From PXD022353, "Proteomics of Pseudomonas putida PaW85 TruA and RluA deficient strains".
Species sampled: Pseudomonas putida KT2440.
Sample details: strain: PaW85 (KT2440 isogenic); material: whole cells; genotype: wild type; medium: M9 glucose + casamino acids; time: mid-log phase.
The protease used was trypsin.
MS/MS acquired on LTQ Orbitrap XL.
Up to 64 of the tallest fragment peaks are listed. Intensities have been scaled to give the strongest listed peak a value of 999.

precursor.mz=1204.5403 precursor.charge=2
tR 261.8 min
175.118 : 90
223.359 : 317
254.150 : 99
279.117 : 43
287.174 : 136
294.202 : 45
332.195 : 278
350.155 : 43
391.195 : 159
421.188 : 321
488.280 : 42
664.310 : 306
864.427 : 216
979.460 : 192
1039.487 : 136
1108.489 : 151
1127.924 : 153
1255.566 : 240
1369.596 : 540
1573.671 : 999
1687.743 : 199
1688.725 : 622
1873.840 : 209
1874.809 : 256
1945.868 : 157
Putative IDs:
  IAFMAWN[+0.9840]GFNFEDSIC[+57.0215]LSER, 90%
Precursor mass error: +2.0 ppm; Share of listed intensity explained: 80%; Protein match: DNA-directed RNA polymerase subunit beta (rpoB, Q88QP2); Protein's organism: Pseudomonas putida
Annotation:
175.12 → y1
391.20 → y3
664.31 → y5
864.43 → y7
979.46 → y8
1108.49 → y9
1255.57 → y10
1369.60 → y11
1573.67 → y13
1688.73 → y14
1874.81 → y15
1945.87 → y16
332.20 → b3
1039.49 → b9
279.12 → int. FM
350.16 → int. AFM
421.19 → int. AFMA